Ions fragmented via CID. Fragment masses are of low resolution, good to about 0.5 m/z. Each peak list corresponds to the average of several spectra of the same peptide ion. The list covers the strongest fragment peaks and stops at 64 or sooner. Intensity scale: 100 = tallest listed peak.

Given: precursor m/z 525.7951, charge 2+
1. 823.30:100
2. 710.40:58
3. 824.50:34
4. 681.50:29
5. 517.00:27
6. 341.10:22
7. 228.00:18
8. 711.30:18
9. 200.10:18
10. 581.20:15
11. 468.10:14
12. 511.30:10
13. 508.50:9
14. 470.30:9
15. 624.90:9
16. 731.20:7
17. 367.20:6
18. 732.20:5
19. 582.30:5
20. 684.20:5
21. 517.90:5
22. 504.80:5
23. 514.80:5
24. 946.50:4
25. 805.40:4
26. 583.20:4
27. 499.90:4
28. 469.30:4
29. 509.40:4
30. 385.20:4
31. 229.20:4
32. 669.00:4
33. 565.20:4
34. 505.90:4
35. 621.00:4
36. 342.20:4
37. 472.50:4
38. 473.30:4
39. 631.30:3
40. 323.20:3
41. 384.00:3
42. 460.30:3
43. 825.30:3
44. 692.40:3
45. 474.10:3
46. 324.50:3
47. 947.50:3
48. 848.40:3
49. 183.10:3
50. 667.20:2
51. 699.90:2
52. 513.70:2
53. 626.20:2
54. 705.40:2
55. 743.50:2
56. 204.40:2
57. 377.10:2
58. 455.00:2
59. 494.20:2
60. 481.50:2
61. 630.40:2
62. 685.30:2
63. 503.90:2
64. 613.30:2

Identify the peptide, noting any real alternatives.
#1 NLLEITYGK 0.99

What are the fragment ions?
367.20 [y3] | 468.10 [y4] | 581.20 [y5] | 710.40 [y6] | 823.30 [y7] | 228.00 [b2] | 341.10 [b3] | 470.30 [b4] | 684.20 [b6] | 805.40 [y7-H2O] | 565.20 [b5-H2O] | 667.20 [b6-NH3] | 200.10 [a2] | 517.00 [precursor-H2O²⁺] | 469.30 [y4 isotope] | 582.30 [y5 isotope] | 685.30 [b6 isotope] | 711.30 [y6 isotope]

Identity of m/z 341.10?
For m/z 341.10, the assignment is b3: the first 3 residues (NLL), charge 1+.